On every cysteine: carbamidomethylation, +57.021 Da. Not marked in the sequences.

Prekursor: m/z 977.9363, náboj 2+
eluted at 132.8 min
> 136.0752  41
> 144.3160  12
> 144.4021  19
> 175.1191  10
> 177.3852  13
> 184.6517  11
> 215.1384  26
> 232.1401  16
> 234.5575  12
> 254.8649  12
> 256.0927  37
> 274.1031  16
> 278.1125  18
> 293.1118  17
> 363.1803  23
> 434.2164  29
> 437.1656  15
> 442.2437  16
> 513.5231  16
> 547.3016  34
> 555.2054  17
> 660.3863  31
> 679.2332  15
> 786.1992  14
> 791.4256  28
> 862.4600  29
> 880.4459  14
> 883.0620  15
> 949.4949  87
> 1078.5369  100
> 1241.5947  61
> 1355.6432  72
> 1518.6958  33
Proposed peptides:
#1 GSEYYNYESAMILAMGR: 99%
Modified residues: none | Elemental formula: C85H127N21O28S2 | Calculated monoisotopic mass: 1953.8601 Da | Cleavages seen: 14 of 16 | Protein's organism: Sparus aurata | Observed mass: 1953.858 Da | Order taken from the database: G1-E3
Fragment annotation: {"136.0752": "Y immonium", "175.1191": "y1+", "232.1401": "y2+", "256.0927": "b3-H2O+", "274.1031": "b3+", "278.1125": "internal-YN", "293.1118": "internal-EY", "363.1803": "y3+", "434.2164": "y4+", "437.1656": "b4+", "547.3016": "y5+", "660.3863": "y6+", "791.4256": "y7+", "862.4600": "y8+", "949.4949": "y9+", "1078.5369": "y10+", "1241.5947": "y11+", "1355.6432": "y12+", "1518.6958": "y13+"}

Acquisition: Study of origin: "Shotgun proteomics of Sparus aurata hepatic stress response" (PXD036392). The material is from Sparus aurata. Cleaved with trypsin. Source instrument: Q Exactive.